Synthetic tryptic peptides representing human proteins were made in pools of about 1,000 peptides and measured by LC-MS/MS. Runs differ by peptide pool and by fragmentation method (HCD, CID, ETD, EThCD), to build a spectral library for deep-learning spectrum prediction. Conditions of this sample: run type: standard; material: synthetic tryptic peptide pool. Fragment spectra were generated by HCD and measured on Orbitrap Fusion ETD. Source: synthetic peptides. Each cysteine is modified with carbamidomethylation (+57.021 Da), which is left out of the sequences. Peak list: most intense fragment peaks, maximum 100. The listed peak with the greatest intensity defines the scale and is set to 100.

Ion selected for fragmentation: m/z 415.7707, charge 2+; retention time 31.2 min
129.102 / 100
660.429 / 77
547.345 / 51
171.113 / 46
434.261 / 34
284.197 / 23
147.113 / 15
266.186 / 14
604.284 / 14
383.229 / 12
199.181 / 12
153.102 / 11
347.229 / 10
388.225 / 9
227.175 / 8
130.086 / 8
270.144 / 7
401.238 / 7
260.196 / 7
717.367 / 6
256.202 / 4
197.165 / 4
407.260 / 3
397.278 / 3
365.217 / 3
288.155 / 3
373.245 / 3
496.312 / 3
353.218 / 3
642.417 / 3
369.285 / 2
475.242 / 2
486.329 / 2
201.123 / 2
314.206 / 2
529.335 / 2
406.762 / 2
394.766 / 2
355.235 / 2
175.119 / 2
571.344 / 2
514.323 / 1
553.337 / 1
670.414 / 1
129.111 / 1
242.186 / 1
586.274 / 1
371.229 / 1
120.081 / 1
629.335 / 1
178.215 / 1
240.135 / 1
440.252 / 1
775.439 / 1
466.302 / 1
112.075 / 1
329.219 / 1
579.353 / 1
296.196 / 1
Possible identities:
* (+42.01)-KIISSIK, tentative
* (+42.01)-KILSSIK, tentative
These differ only by I and L, which have the same mass.
Annotated peaks (best match):
mz,ion
129.102,y1-H2O
660.429,y6
547.345,y5
171.113,b1
434.261,y4
284.197,b2
147.113,y1
266.186,b2-H2O
199.181,int II-CO
347.229,y3
227.175,int II
130.086,y1-NH3
270.144,int ISS-H2O
401.238,int IISS
260.196,y2
256.202,a2
407.260,prec-NH3(2+)
397.278,b3
288.155,int ISS
642.417,y6-H2O
369.285,a3
201.123,int IS
314.206,int IIS
529.335,y5-H2O
406.762,prec-H2O(2+)
571.344,b5
553.337,b5-H2O
242.186,y2-H2O
466.302,b4-H2O
329.219,y3-H2O
296.196,int IIS-H2O